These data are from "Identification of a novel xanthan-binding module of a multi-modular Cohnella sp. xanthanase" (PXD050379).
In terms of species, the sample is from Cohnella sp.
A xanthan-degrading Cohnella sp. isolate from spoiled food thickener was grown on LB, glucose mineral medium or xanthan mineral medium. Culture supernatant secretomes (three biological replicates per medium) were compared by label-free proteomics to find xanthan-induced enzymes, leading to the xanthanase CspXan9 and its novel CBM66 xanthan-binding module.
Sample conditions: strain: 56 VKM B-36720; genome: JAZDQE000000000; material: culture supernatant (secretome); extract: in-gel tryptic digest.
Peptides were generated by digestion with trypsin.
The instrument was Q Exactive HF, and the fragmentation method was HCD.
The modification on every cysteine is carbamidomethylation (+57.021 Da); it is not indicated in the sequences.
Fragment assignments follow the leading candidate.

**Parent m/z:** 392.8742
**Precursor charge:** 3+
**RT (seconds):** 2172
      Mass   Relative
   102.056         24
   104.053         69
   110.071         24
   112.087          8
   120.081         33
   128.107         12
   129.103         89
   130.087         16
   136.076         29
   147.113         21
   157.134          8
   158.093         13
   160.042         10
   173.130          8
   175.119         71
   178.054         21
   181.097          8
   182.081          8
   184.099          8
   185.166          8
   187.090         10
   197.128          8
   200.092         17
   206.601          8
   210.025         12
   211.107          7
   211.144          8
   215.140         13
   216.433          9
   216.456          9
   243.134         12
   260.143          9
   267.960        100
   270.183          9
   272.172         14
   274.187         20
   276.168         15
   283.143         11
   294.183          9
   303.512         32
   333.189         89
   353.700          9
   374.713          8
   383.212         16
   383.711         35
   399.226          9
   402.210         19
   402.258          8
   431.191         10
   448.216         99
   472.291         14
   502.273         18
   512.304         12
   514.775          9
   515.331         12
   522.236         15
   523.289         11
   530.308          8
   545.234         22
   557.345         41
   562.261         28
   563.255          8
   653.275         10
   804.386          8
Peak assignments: y(1)+ at 175.119 | y(2)+ at 276.168 | y(3)+ at 333.189 | y(4)+ at 448.216 | y(5)+ at 562.261 | y(7)+ at 804.386 | y(9)++ at 523.289 | b(2)+ at 260.143 | b(4)+ at 502.273 | y(1)-NH3+ at 158.093 | y(4)-NH3+ at 431.191 | y(5)-NH3+ at 545.234 | y(9)-NH3++ at 514.775 | Imm-E at 102.056 | Imm-M at 104.053 | Imm-R-NH3 at 112.087
Top candidate: MKIELNDGTR (high)
PTMs: none
Elemental formula: C48H85N15O17S
Share of listed intensity explained: 38%
Protein: Glycoside hydrolase family 9 protein (KB449_19600, A0ABT6TK39)
Position in protein: 1059-1068
Measured neutral mass: 1175.601 Da